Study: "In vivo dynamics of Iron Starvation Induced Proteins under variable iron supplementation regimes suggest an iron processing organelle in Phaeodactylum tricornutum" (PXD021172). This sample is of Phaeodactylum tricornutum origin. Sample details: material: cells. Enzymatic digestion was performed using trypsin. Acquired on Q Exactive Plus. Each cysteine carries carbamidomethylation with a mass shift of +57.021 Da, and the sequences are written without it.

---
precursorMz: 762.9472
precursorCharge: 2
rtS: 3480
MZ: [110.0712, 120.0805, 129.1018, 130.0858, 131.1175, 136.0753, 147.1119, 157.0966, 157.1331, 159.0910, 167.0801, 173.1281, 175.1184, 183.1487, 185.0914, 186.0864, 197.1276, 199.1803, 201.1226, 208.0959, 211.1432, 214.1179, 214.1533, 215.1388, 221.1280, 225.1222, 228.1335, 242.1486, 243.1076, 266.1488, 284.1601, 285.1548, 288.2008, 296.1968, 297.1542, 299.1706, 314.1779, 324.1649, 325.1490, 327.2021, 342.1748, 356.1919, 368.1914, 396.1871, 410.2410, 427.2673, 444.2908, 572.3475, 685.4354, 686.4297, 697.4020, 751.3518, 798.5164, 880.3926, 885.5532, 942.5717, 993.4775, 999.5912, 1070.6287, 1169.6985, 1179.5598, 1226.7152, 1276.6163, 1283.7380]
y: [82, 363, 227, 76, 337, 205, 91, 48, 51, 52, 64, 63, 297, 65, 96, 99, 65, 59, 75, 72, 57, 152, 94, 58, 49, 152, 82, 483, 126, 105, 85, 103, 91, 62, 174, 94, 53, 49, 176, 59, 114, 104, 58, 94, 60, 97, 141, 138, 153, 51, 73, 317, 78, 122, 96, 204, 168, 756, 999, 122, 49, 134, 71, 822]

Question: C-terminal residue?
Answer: Arginine, symbol R.

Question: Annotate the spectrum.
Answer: 175.12 y1 | 288.20 y2 | 444.29 y4 | 572.35 y5 | 685.44 y6 | 798.52 y7 | 885.55 y8 | 942.57 y9 | 999.59 y10 | 1070.63 y11 | 1169.70 y12 | 1226.72 y13 | 1283.74 y14 | 242.15 b2 | 299.17 b3 | 356.19 b4 | 427.27 y4-NH3 | 697.40 y15-H2O²⁺ | 225.12 b2-NH3 | 214.15 a2 | 129.10 internal GV-CO | 157.10 internal GV | 173.13 internal SI-CO | 186.09 internal QG | 201.12 internal SI | 214.12 internal GGV | 228.13 internal GVA | 243.11 internal QGG | 285.15 internal QGV | 342.17 internal QGGV

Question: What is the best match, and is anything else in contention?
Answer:
#1 LQGGVAGGSILQGVLR - 0.99

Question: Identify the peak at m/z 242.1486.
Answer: The ion observed at m/z 242.1486 is b2. It represents the first 2 residues (LQ), charge 1+.

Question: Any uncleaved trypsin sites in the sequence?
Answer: None.

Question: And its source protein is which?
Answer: protein-synthesizing GTPase (PHATRDRAFT_42307, B7GB16), residues 257 to 272.